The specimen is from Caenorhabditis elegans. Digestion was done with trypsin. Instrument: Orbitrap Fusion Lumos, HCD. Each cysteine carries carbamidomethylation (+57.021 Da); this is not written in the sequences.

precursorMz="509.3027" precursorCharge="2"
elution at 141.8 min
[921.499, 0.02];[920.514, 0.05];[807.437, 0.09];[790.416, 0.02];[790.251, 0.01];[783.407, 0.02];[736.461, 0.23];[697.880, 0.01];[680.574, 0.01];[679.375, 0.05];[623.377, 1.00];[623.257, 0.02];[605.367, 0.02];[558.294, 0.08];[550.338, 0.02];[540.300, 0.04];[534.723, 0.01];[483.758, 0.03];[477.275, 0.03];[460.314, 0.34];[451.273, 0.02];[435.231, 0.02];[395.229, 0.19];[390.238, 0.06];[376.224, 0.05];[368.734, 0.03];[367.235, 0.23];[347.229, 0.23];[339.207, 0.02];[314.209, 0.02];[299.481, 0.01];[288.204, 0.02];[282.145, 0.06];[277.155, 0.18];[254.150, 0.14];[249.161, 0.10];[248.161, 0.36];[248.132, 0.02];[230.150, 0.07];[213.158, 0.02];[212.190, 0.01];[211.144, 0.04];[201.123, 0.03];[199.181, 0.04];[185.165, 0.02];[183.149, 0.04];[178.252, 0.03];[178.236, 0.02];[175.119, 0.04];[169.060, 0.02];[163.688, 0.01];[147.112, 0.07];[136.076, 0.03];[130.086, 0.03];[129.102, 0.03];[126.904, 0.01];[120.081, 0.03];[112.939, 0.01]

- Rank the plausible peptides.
  - (-17.03)-QGIIYLVTK (0.99)

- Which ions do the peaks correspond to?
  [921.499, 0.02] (?);[920.514, 0.05] (?);[807.437, 0.09] (?);[790.416, 0.02] (?);[790.251, 0.01] (?);[783.407, 0.02] (?);[736.461, 0.23] (y6);[697.880, 0.01] (?);[680.574, 0.01] (?);[679.375, 0.05] (?);[623.377, 1.00] (y5);[623.257, 0.02] (?);[605.367, 0.02] (y5-H2O);[558.294, 0.08] (b5);[550.338, 0.02] (?);[540.300, 0.04] (?);[534.723, 0.01] (?);[483.758, 0.03] (?);[477.275, 0.03] (?);[460.314, 0.34] (y4);[451.273, 0.02] (?);[435.231, 0.02] (?);[395.229, 0.19] (b4);[390.238, 0.06] (internal IIY);[376.224, 0.05] (internal YLV);[368.734, 0.03] (y6(2+));[367.235, 0.23] (a4);[347.229, 0.23] (y3);[339.207, 0.02] (?);[314.209, 0.02] (internal LVT);[299.481, 0.01] (?);[288.204, 0.02] (?);[282.145, 0.06] (b3);[277.155, 0.18] (internal IY);[254.150, 0.14] (a3);[249.161, 0.10] (internal IY-CO);[248.161, 0.36] (y2);[248.132, 0.02] (?);[230.150, 0.07] (y2-H2O);[213.158, 0.02] (internal LV);[212.190, 0.01] (?);[211.144, 0.04] (?);[201.123, 0.03] (internal VT);[199.181, 0.04] (?);[185.165, 0.02] (internal LV-CO);[183.149, 0.04] (?);[178.252, 0.03] (?);[178.236, 0.02] (?);[175.119, 0.04] (?);[169.060, 0.02] (b2);[163.688, 0.01] (?);[147.112, 0.07] (y1);[136.076, 0.03] (imm(Y));[130.086, 0.03] (y1-NH3);[129.102, 0.03] (y1-H2O);[126.904, 0.01] (?);[120.081, 0.03] (?);[112.939, 0.01] (?)

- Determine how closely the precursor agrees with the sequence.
  Compared with the calculated m/z (509.3026), the error amounts to +0.2 ppm.

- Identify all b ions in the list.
  b2, b3, b4 and b5.

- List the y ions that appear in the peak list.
  y1, y2, y3, y4, y5 and y6.

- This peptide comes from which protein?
  Probable clathrin heavy chain 1 (chc-1, P34574), residues 268 to 276.